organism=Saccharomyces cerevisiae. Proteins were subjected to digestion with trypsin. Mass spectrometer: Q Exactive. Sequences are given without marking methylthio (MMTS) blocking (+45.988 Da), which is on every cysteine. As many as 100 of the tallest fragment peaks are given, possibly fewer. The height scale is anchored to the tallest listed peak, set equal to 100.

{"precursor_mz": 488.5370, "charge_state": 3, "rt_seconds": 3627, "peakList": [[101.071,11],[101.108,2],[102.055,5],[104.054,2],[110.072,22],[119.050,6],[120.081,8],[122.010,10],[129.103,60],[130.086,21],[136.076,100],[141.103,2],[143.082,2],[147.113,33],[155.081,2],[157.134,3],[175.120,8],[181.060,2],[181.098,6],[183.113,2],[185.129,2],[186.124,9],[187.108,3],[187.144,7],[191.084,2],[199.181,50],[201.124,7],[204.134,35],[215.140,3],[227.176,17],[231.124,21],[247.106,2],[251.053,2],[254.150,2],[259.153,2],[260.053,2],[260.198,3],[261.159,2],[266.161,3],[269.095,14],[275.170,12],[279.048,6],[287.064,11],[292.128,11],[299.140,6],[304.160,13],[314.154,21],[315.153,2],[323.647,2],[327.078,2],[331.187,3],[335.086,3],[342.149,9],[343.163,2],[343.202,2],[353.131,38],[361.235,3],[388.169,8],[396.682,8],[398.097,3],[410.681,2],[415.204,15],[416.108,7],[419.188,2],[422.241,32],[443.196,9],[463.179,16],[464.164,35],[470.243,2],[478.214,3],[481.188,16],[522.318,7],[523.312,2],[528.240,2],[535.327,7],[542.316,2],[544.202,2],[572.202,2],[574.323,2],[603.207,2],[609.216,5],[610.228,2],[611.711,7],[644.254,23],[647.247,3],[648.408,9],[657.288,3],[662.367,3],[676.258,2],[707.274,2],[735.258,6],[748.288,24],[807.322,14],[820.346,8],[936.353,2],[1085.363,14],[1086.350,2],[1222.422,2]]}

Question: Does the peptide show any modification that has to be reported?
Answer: Nope.

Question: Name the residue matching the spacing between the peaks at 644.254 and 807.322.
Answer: Between the peaks lies a gap of 163.068, matching tyrosine (Y), for which the residue mass is 163.063.

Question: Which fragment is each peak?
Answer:
imm Q 101.071
imm K 101.108
imm E 102.055
imm H 110.072
y1-H2O+ 129.103
y1-NH3+ 130.086
imm Y 136.076
y1+ 147.113
y2-H2O+ 186.124
y2-NH3+ 187.108
y2+ 204.134
int CE-CO 251.053
int KH 266.161
int CE 279.048
int HC 287.064
int YQ 292.128
int QCG 335.086
y3+ 353.131
b3-H2O+ 361.235
int HCE-H2O 398.097
b6++ 410.681
int HCE 416.108
y4-H2O+ 463.179
y4-NH3+ 464.164
y4+ 481.188
b4+ 528.240
int KHCE 544.202
y9-NH3++ 603.207
y9++ 611.711
y5+ 644.254
b5+ 657.288
y6+ 807.322
b6+ 820.346
y7+ 936.353
y8+ 1085.363
y9+ 1222.422

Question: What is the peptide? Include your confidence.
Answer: IKHCEYYQCGK
Match confidence: secure
Close rivals: none close

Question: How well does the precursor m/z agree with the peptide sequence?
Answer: Theory gives m/z 488.5361; the error is then +1.8 ppm.

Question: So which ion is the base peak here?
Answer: The ion imm Y gives the peak at m/z 136.076; it corresponds to the immonium ion of tyrosine.

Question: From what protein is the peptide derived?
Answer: 1,3-beta-glucan synthase component FKS1 (FKS1, P38631), residues 1236 to 1246 (not unique: other genes encoding it, 1).

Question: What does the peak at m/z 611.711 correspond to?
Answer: mz=611.711; ion=y9++; description=the last 9 residues (HCEYYQCGK), charge 2+